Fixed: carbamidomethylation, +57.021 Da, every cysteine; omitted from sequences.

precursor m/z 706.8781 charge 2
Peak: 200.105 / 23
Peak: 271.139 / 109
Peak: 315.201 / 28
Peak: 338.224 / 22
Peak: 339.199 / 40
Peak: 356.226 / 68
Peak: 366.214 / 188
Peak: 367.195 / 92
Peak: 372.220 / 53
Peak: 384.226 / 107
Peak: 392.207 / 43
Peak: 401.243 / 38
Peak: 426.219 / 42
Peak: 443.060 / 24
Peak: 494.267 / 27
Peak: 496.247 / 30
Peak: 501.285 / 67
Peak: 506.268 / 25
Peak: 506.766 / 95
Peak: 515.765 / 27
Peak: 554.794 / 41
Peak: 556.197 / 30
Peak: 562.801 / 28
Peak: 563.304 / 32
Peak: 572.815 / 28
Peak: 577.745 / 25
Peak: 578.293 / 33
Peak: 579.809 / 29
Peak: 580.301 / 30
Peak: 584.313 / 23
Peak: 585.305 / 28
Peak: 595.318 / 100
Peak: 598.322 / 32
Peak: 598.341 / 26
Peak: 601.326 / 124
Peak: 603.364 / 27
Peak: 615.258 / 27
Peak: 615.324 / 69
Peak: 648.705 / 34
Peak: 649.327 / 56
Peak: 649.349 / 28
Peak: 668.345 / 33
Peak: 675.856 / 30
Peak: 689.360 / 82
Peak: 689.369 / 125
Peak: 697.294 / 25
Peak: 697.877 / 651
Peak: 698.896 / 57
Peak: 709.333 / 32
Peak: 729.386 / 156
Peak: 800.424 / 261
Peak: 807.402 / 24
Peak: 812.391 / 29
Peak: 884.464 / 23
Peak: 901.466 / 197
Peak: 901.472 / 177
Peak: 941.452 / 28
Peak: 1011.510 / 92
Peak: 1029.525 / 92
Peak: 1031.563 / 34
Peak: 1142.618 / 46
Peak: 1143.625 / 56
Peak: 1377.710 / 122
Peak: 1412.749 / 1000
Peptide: QAALQTAQTQGPAK
Chance of being right: 0.99
Precursor error: -0.2 ppm
Bond coverage: 9 of 13
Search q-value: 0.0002
Species: Caulobacter vibrioides
Peptide ends: one end was not made by the enzyme
Ion assignments: 315.20 y3, 372.22 y4, 601.33 y6, 729.39 y7, 800.42 y8, 901.47 y9, 1029.53 y10, 1142.62 y11, 200.11 b2, 271.14 b3, 384.23 b4, 584.31 y6-NH3, 392.21 y8-NH3^2+, 884.46 y9-NH3, 1011.51 y10-H2O, 506.27 y10-H2O^2+, 506.77 y10-NH3^2+, 562.80 y11-H2O^2+, 563.30 y11-NH3^2+, 598.32 y12-H2O^2+, 366.21 b4-H2O, 367.20 b4-NH3, 494.27 b5-H2O, 595.32 b6-H2O, 356.23 a4, 697.88 parent-H2O^2+, 1412.75 parent, 1143.63 y11 iso1

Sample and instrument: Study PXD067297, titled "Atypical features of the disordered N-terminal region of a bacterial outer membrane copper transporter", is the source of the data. The origin of the sample is Caulobacter vibrioides NA1000. Conditions of this sample: strain: NA1000; medium: PYE. Proteins were subjected to digestion with trypsin. Mass spectrometer used: timsTOF Pro.